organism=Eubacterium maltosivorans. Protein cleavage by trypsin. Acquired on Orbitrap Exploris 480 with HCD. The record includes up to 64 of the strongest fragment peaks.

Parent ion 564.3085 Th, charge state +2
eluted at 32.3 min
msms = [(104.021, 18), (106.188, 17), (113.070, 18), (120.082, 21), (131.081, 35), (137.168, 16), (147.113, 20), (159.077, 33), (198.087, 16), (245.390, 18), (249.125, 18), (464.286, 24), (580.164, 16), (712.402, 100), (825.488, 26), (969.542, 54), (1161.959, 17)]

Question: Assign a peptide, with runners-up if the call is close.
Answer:
#1 GTGSIFTFGIK, 99%

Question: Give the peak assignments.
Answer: imm F (120.082); a2 (131.081); y1 (147.113); b2 (159.077); b3-H2O (198.087); internal FT (249.125); y4 (464.286); y6 (712.402); y7 (825.488); y9 (969.542)

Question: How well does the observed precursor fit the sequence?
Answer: Compared with the calculated m/z (564.3084), the error amounts to +0.2 ppm.